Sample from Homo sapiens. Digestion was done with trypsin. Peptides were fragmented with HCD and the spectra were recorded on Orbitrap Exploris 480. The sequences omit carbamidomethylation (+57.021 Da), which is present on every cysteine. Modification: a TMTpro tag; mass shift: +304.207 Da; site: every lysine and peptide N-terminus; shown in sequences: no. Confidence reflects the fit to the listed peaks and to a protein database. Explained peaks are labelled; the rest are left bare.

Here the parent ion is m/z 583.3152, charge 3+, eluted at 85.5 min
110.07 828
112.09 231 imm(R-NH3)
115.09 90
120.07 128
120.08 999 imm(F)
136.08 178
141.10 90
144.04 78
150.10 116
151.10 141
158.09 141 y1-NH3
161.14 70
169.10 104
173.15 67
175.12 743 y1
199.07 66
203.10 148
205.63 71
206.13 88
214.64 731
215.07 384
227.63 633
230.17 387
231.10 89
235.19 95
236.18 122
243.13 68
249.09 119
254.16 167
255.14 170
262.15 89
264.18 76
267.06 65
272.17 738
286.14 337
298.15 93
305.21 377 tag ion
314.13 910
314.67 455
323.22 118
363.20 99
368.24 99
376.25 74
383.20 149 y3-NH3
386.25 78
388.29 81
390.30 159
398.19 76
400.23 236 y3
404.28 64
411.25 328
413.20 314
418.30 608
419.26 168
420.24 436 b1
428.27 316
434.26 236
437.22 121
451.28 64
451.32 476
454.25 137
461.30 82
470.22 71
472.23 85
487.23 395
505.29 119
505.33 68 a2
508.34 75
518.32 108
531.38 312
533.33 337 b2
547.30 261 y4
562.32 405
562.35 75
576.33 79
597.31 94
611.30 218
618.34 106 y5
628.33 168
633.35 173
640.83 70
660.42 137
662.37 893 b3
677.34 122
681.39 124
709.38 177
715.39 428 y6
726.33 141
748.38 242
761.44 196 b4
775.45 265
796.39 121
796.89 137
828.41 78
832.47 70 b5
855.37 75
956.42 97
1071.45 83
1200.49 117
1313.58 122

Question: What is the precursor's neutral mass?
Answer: It comes to 1746.924 Da, via (m/z − 1.00728) × 3.

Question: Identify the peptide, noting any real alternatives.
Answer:
1) DIEVASNPAFPQR (probable)
2) DIEVASNPAFQPR (outside chance)
The order of two neighbouring residues is in doubt.

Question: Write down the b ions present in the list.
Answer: b1, b2, b3, b4 and b5.